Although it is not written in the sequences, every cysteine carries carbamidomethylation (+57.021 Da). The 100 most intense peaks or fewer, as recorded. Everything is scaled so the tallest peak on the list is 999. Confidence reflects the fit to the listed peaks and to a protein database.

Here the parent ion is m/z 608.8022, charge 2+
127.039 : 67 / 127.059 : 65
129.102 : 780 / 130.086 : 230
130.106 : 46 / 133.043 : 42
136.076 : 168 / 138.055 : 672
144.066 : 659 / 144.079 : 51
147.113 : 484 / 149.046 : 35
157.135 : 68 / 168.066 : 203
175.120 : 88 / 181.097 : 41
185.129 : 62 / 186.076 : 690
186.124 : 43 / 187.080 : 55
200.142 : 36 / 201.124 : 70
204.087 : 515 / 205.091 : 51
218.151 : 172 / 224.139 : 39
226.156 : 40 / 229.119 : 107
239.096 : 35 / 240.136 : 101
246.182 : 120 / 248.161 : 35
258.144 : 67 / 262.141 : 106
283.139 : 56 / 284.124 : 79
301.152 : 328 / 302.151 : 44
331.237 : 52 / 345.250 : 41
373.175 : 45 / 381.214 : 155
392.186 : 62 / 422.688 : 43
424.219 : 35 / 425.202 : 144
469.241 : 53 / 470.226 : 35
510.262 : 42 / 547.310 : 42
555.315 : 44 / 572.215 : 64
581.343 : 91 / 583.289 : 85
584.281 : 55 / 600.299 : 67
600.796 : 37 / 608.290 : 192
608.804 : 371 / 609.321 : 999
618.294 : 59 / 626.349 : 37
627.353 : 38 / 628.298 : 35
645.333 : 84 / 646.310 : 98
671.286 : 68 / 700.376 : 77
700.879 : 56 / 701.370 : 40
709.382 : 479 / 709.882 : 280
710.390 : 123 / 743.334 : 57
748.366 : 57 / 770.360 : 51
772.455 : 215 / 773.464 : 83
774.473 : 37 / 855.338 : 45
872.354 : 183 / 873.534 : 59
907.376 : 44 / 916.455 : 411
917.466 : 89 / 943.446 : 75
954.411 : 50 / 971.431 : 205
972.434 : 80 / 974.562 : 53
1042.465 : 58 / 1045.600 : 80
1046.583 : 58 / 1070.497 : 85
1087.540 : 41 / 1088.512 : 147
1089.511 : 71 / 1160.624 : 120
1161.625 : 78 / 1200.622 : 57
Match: KGDPANCEVVK (confidence 99%)
Modified residues: only the fixed ones | Chemical formula: C50H85N15O18S | Mass error: -1.6 ppm | Intensity explained: 33% | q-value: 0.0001 | Neutral mass: 1215.590 Da | Order not fixed by the main ion series: P4-A5, C7-E8
Peak assignments: 129.10 = y1-H2O, 130.09 = y1-NH3, 130.11 = y1-H2O 13C, 133.04 = imm(C(cam)), 147.11 = y1, 186.12 = b2, 246.18 = y2, 283.14 = b3-H2O, 284.12 = b3-NH3, 301.15 = b3, 345.25 = y3, 469.24 = b5, 572.22 = internal PANCE, 583.29 = b6, 600.30 = p-NH3²⁺, 600.80 = p-NH3²⁺ 13C, 608.80 = p²⁺, 671.29 = internal PANCEV, 748.37 = y6, 855.34 = b8-NH3, 872.35 = b8, 916.46 = y8, 917.47 = y8 13C, 954.41 = b9-NH3, 971.43 = b9, 972.43 = b9 13C, 1070.50 = b10, 1088.51 = y10, 1089.51 = y10 13C

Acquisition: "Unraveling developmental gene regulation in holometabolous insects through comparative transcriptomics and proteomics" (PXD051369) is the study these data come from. Species of origin: Bombyx mori. Conditions of this sample: material: whole animal; time: egg, freshly laid (white); stage: egg. The digestion used trypsin. Which instrument and fragmentation? Orbitrap Exploris 480 and HCD.